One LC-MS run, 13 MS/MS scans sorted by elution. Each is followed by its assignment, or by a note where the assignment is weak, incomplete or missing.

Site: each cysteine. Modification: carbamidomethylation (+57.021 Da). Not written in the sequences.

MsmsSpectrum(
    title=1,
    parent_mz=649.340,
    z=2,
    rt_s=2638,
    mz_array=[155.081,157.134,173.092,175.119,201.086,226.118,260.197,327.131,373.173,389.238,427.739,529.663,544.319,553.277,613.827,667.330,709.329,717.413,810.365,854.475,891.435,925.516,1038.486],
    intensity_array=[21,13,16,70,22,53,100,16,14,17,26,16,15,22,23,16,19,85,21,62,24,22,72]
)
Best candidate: ATAEAHGATVELK - very high
Formula: C55H92N16O20; Stretches of unproven order: A3-E4, G7-A8, L12-K13
Peak annotations: y2 = 260.197; y3 = 389.238; y7 = 717.413; y8 = 854.475; y8²⁺ = 427.739; y9 = 925.516; y12²⁺ = 613.827; b2 = 173.092; b4 = 373.173; b8 = 709.329; b9 = 810.365; b11 = 1038.486; b2-H2O = 155.081; b3-H2O = 226.118; b10-H2O = 891.435; AE internal = 201.086

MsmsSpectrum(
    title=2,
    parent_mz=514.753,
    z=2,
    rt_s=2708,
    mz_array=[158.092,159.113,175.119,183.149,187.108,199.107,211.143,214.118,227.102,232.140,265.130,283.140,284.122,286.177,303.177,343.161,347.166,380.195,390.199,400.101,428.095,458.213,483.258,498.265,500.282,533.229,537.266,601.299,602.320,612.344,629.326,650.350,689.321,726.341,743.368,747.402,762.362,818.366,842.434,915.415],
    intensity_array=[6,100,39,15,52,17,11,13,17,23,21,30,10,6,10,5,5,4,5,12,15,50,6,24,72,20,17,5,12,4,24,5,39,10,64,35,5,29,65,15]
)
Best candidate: IPEGVGEDGR - very high
Formula: C42H69N13O17; Stretches of unproven order: G4-V5, G6-E7
Peak annotations: y1 = 175.119; y2 = 232.140; y3 = 347.166; y5 = 533.229; y7 = 689.321; y8 = 818.366; y9 = 915.415; y9²⁺ = 458.213; b2 = 211.143; y1-NH3 = 158.092; a2 = 183.149; GVG internal = 214.118; PEG internal = 284.122; EGVG internal = 343.161
Likely interfering peptide: SVVNEPVER (2+, m/z 514.77): b2 = 187.108; b3 = 286.177; y4 = 500.282; y5 = 629.326; y6 = 743.368; y7 = 842.434

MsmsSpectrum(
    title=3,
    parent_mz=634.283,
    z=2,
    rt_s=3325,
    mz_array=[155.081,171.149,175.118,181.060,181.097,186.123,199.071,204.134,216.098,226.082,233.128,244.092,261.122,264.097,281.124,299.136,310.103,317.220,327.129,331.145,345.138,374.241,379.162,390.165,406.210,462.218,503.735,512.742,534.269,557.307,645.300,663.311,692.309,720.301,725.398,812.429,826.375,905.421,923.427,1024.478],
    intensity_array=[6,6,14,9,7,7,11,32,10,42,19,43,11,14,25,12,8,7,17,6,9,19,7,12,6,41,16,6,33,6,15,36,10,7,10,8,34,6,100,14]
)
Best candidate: ENTPYECGLGK - very high
Formula: C53H82N14O20S; Stretches of unproven order: E1-N2, G10-K11
Peak annotations: y2 = 204.134; y3 = 317.220; y4 = 374.241; y5 = 534.269; y6 = 663.311; y7 = 826.375; y8 = 923.427; y8²⁺ = 462.218; y9 = 1024.478; y9²⁺ = 512.742; b2 = 244.092; b3 = 345.138; y2-H2O = 186.123; y6-H2O = 645.300; y8-H2O = 905.421; y9-H2O²⁺ = 503.735; b2-H2O = 226.082; b3-H2O = 327.129; a2 = 216.098; PY-CO internal = 233.128; PY internal = 261.122; CGL internal = 331.145; PYE internal = 390.165; PYECGL internal = 720.301

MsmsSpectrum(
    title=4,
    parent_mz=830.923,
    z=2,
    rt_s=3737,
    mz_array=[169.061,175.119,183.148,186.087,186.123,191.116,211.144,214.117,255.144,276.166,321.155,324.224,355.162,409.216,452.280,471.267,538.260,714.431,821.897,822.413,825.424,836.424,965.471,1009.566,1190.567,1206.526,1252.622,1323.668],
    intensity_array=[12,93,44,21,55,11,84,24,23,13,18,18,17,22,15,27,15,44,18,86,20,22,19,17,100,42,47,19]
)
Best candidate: NVTRPQEALNEAYR - very high
Formula: C70H113N23O24; Stretches of unproven order: N1-V2, T3-R4, P5-Q6, A8-N10
Peak annotations: y1 = 175.119; y3 = 409.216; y4 = 538.260; y7 = 836.424; y8 = 965.471; y10 = 1190.567; b2 = 214.117; b4 = 471.267; b7 = 825.424; b11 = 1252.622; b12 = 1323.668; y2-NH3 = 321.155; a2 = 186.123; precursor-NH3²⁺ = 822.413; PQE internal = 355.162

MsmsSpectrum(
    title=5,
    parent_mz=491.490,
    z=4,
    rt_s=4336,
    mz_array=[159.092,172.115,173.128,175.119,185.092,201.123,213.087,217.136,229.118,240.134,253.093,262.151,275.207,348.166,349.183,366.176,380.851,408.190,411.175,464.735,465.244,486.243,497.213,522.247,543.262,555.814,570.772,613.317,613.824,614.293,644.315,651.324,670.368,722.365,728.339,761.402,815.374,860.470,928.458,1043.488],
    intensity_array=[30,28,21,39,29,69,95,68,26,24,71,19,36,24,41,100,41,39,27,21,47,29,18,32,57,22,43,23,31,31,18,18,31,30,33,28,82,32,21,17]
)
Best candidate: LDHVWATPDISNAGHSSR - very high
Formula: C84H127N27O28; Stretches of unproven order: L1-D2
Peak annotations: y1 = 175.119; y2 = 262.151; y3 = 349.183; y4 = 486.243; y5 = 543.262; y6 = 614.293; y7 = 728.339; y8 = 815.374; y8²⁺ = 408.190; y9 = 928.458; y9²⁺ = 464.735; y10 = 1043.488; y10²⁺ = 522.247; y11²⁺ = 570.772; y11³⁺ = 380.851; b2 = 229.118; b3 = 366.176; b4 = 465.244; b5 = 651.324; b6 = 722.365; b3-H2O = 348.166; a2 = 201.123; PD-CO internal = 185.092; PD internal = 213.087; DH internal = 253.093; immonium W = 159.092

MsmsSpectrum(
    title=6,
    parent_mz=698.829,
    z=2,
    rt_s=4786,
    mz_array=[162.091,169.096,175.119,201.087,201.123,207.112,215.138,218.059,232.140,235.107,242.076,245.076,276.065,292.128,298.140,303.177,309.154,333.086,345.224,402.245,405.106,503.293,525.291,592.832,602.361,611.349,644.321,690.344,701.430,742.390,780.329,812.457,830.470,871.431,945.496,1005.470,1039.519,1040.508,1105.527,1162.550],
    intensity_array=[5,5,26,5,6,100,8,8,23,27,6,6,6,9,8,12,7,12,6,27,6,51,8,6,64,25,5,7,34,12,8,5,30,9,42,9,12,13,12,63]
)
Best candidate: SFGCDEVVTGIGR - very high
Formula: C58H93N17O21S; Stretches of unproven order: S1-F2
Peak annotations: y1 = 175.119; y2 = 232.140; y3 = 345.224; y4 = 402.245; y5 = 503.293; y6 = 602.361; y7 = 701.430; y8 = 830.470; y9 = 945.496; y10 = 1105.527; y11 = 1162.550; b2 = 235.107; b3 = 292.128; y8-H2O = 812.457; a2 = 207.112; VT internal = 201.123; GC internal = 218.059; DE internal = 245.076; CD internal = 276.065; GCD internal = 333.086; CDE internal = 405.106

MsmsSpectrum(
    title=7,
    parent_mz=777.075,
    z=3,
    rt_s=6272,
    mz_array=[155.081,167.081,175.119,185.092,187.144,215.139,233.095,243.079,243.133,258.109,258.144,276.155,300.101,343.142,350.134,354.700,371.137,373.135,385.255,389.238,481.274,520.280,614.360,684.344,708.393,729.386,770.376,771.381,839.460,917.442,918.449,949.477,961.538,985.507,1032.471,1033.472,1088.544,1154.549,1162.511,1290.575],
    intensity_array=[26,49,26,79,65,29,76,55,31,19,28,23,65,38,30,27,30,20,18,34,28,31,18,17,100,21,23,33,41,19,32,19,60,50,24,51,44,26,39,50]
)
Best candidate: TLPAGEHTVTVFDPGVPLHWR - low
Peak annotations: y1 = 175.119; y5 = 708.393; y5²⁺ = 354.700; y8 = 961.538; y8²⁺ = 481.274; b2 = 215.139; a2 = 187.144; AGE internal = 258.109

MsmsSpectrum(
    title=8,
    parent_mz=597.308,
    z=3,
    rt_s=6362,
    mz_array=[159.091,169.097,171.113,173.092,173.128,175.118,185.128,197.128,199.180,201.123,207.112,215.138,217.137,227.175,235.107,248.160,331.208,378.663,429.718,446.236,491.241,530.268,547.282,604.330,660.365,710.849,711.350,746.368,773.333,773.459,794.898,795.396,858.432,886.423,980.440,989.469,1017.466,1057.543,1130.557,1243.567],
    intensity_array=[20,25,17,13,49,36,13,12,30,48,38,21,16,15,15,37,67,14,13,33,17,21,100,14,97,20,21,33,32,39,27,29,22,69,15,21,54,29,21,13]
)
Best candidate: LDRDSEGLMLLTDVGR - very high
Formula: C74H128N22O27S; Stretches of unproven order: L1-G7, V14-G15
Peak annotations: y1 = 175.118; y3 = 331.208; y4 = 446.236; y5 = 547.282; y6 = 660.365; b7 = 773.333; b8 = 886.423; b9 = 1017.466; b10 = 1130.557; b7-NH3²⁺ = 378.663; a2 = 201.123; a8 = 858.432; a9 = 989.469; GL internal = 171.113; LT-H2O internal = 197.128; LL-CO internal = 199.180; LT internal = 215.138; LL internal = 227.175

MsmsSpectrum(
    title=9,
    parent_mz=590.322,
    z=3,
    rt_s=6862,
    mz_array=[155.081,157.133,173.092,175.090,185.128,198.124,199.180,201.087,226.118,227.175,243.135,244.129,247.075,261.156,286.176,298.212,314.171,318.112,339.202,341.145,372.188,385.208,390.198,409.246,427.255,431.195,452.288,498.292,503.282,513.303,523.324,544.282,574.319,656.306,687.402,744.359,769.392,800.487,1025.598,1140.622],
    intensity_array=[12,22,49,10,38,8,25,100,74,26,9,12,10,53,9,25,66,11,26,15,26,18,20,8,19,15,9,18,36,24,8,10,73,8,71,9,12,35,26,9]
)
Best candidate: AEILAMDPQIIALENK - very high
Formula: C78H133N19O25S; Stretches of unproven order: A1-E2, P8-Q9, N15-K16
Peak annotations: y2 = 261.156; y3 = 390.198; y4 = 503.282; y5 = 574.319; y6 = 687.402; y7 = 800.487; y9 = 1025.598; y9²⁺ = 513.303; y10 = 1140.622; b2 = 201.087; b3 = 314.171; b4 = 427.255; b5 = 498.292; b7 = 744.359; y2-NH3 = 244.129; y3-H2O = 372.188; b4-H2O = 409.246; a2 = 173.092; a3 = 286.176; LA-CO internal = 157.133; LA internal = 185.128; PQ-CO internal = 198.124; IL-CO internal = 199.180; PQ internal = 226.118; IL internal = 227.175; EI internal = 243.135; MD internal = 247.075; ILA internal = 298.212; AMD internal = 318.112; PQI internal = 339.202; DPQ internal = 341.145; LAMD internal = 431.195; PQII internal = 452.288; PQIIA internal = 523.324

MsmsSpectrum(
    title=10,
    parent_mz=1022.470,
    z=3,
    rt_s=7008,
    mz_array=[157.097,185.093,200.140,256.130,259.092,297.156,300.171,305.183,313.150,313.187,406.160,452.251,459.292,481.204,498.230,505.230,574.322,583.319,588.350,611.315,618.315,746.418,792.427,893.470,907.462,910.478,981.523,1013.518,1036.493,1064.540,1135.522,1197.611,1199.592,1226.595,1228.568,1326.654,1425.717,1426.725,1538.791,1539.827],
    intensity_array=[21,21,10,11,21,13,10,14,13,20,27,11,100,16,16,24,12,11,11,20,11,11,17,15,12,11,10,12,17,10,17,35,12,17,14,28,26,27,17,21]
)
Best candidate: SPAGANIWLATNVEDEDM[Oxidation]VEDAFDPSKK - high
Formula: C132H201N33O49S; Stretches of unproven order: S1-P2, A5-N6, W8-L9, T11-V19, A22-F23, P25-K28
Peak annotations: y4 = 459.292; y5 = 574.322; y7 = 792.427; y8 = 907.462; y9 = 1036.493; b2 = 185.093; b3 = 256.130; b4 = 313.150; b6 = 498.230; b7 = 611.315; b9 = 910.478; b10 = 981.523; b6-NH3 = 481.204; b11-H2O = 1064.540; a2 = 157.097; a7 = 583.319; PAGA internal = 297.156; IW internal = 300.171; PSK internal = 313.187

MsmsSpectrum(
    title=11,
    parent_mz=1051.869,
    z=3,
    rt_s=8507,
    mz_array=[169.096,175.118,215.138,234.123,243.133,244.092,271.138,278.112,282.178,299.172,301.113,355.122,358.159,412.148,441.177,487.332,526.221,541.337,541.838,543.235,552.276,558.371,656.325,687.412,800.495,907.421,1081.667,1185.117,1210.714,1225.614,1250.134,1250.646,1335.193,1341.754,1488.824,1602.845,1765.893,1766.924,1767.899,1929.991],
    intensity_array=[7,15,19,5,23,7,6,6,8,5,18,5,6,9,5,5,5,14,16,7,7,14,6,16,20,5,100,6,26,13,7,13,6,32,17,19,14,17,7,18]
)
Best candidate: LEDQGIEGLGNVYYNFMEPALIEAALKR - very high
Formula: C142H221N35O44S; Stretches of unproven order: L1-E2, Q4-G5, G8-V12, P19-L21, A25-K27
Peak annotations: y1 = 175.118; y4 = 487.332; y5 = 558.371; y6 = 687.412; y7 = 800.495; y10 = 1081.667; y10²⁺ = 541.337; y11 = 1210.714; y12 = 1341.754; y13 = 1488.824; y14 = 1602.845; y21²⁺ = 1185.117; b2 = 243.133; b3 = 358.159; b5 = 543.235; b6 = 656.325; b12 = 1225.614; a2 = 215.138; PA internal = 169.096; DQ internal = 244.092; GNV internal = 271.138; YN internal = 278.112; PAL internal = 282.178; QGI internal = 299.172; DQG internal = 301.113; YYN internal = 441.177; y10²⁺ isotope = 541.838

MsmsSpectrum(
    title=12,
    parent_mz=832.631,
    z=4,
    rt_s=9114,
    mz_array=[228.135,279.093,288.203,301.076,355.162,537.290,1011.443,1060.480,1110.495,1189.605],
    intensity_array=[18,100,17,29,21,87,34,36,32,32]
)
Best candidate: DAHPMATMVGVVGAMSAFYHDSTDIADPHQR - low
Peak annotations: y4 = 537.290; b10 = 1011.443; b11 = 1110.495; VGA internal = 228.135

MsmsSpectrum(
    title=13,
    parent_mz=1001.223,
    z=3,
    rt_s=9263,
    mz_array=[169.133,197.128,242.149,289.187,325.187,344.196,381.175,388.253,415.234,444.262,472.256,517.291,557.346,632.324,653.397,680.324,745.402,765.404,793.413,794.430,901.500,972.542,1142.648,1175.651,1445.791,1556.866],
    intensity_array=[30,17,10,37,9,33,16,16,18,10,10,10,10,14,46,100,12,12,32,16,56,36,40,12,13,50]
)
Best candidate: LVAQAGLPPDALADIPVFAGLAGVIDEVAAK - high
Formula: C138H225N33O41; Stretches of unproven order: L1-L7, P8-I15, P16-A19, G20-L21, G23-V24, A29-K31
Peak annotations: y3 = 289.187; y4 = 388.253; y5 = 517.291; y6 = 632.324; y7 = 745.402; y9 = 901.500; y10 = 972.542; y12 = 1142.648; y16 = 1556.866; b7 = 653.397; b15 = 1445.791; PV-CO internal = 169.133; PV internal = 197.128; AGL internal = 242.149; PVF internal = 344.196; PPDA internal = 381.175; PVFA internal = 415.234; PVFAG internal = 472.256

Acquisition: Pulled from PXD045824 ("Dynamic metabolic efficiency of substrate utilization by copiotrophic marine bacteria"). Species in the dataset: Alteromonas macleodii and Ruegeria pomeroyi DSS-3. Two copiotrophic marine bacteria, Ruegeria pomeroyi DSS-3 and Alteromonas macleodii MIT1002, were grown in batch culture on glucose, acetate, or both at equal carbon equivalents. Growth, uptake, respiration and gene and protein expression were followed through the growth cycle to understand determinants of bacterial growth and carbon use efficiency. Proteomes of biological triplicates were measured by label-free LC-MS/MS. The sample: strain: DSS-3; material: cells; medium: acetate. Enzymatic digestion was performed using trypsin. Mass spectrometer: Orbitrap Fusion.